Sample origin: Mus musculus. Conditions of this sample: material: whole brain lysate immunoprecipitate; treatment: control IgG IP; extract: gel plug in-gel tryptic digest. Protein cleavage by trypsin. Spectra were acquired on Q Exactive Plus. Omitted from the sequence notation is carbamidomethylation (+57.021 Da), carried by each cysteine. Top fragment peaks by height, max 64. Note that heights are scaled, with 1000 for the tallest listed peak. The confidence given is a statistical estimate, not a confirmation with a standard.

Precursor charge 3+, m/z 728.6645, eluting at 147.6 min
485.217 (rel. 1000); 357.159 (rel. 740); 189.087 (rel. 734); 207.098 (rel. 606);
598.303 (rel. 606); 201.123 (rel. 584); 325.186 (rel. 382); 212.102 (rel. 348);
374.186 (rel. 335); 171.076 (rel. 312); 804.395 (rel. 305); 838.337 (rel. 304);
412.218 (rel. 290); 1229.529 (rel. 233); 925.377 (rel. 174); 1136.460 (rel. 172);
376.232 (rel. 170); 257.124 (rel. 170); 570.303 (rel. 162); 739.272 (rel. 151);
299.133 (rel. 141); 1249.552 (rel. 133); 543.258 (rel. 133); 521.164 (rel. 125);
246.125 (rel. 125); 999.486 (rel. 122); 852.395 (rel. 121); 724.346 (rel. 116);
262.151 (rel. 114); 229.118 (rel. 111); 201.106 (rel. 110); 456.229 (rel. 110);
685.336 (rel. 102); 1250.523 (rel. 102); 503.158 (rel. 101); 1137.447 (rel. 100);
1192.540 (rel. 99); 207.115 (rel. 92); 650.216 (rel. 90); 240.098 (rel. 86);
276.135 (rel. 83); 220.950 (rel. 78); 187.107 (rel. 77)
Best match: STGCDFAVSPNLMPMQQIST [highly likely, 90%]
Modified residues: only the fixed ones; Formula: C91H146N24O32S3; Monoisotopic mass: 2182.9697 Da; Precursor error: +0.9 ppm; Share of listed intensity explained: 64%; Backbone bonds with an ion: 9 of 19; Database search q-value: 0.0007; Organism: Mus musculus; Order not shown by the fragments: S1-T2, G3-D5, F6-A7, P10-N11, P14-I18, S19-T20
Fragment matches: 485.217 int(PMQQ); 357.159 int(PMQ); 189.087 b2; 207.098 y2; 598.303 int(PMQQI); 325.186 int(PNL); 171.076 b2-18; 804.395 y7; 838.337 b8; 412.218 int(SPNL); 925.377 b9; 1136.460 b11; 739.272 b7; 299.133 int(SPN); 1249.552 b12; 521.164 b5; 456.229 int(PNLM); 685.336 int(PMQQIS); 503.158 b5-18; 650.216 b6-18